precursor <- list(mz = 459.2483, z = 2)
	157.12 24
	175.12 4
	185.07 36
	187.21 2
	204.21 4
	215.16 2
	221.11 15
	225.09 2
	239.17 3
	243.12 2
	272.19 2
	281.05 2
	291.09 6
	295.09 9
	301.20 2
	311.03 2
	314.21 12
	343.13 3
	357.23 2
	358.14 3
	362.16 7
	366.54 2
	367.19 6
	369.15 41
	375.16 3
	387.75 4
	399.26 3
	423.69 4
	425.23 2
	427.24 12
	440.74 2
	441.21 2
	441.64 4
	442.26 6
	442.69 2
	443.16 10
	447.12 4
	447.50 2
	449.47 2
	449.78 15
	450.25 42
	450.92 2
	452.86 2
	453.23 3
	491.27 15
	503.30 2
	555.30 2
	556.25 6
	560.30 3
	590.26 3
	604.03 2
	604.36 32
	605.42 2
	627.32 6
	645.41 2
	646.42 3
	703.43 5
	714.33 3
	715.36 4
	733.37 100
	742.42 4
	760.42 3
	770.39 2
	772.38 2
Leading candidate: ALELEASGK
Conf.: high
Formula: C39H68N10O15
Mass error: -4.9 ppm
Bonds covered: 6 of 8
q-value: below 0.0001
Source protein: serine--tRNA ligase (AB1Y20_003717, A0AB34J7L4)
Protein's organism: Prymnesium parvum
Stretches of unproven order: A1-L2, G8-K9
Assigned peaks: 157.12 = a2, 185.07 = b2, 204.21 = y2, 291.09 = y3, 314.21 = b3, 362.16 = y4, 367.19 = y7²⁺, 399.26 = a4, 427.24 = b4, 450.25 = precursor-H2O²⁺, 491.27 = y5, 556.25 = b5, 604.36 = y6, 605.42 = y6 isotope, 627.32 = b6, 714.33 = b7, 715.36 = y7-H2O, 733.37 = y7

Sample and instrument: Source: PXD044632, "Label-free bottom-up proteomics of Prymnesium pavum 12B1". The sample was sourced from Prymnesium parvum. Sample details: strain: 12B1; material: lyophilized cell pellet; extract: tryptic peptides (urea/SDS lysate). For digestion, trypsin was used. Note that the data were acquired on Orbitrap Fusion with CID fragmentation. Fragment masses are of low resolution, good to about 0.5 m/z.